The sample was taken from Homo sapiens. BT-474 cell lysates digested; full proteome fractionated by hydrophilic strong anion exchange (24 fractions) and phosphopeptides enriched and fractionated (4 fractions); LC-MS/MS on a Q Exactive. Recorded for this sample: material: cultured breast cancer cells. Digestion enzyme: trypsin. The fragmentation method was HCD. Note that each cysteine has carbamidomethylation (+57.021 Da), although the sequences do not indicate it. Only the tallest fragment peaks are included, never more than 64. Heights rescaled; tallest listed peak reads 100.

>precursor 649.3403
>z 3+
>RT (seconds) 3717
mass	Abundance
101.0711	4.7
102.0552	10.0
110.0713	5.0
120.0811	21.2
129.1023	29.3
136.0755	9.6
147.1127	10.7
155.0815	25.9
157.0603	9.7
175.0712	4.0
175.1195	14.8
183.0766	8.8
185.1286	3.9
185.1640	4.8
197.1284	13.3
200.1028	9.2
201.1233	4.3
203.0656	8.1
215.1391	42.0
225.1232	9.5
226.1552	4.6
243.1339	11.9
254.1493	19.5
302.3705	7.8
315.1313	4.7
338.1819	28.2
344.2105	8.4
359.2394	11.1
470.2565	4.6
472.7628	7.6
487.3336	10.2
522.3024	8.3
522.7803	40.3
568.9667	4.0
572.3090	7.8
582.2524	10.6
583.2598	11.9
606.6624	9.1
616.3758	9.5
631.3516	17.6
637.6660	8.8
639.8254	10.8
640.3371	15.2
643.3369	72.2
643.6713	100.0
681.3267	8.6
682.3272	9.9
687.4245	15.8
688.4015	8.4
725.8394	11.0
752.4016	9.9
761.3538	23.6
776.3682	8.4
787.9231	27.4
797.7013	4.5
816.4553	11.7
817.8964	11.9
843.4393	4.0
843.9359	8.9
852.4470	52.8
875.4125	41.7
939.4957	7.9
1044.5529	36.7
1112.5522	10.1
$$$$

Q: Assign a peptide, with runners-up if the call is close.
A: ELEAQRAGFGAEAEKLAR (high)

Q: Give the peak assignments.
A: 643.6713 -> p-NH3(3+); 643.3369 -> p-H2O(3+); 852.4470 -> y16(2+); 215.1391 -> a2; 787.9231 -> y15(2+); 120.0811 -> Imm-F; 175.1195 -> y1; 243.1339 -> b2; 816.4553 -> y7; 359.2394 -> y3; 487.3336 -> y4; 1112.5522 -> b11-H2O; 102.0552 -> a1; 752.4016 -> y14(2+); 225.1232 -> b2-H2O; 616.3758 -> y5; 200.1028 -> int(AQ); 843.9359 -> y16-NH3(2+); 344.2105 -> y6(2+); 472.7628 -> y9(2+); 101.0711 -> Imm-Q; 843.4393 -> y16-H2O(2+); 185.1286 -> int(LA)

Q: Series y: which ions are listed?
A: y1, y3, y4, y5, y6, y7, y9, y14, y15 and y16.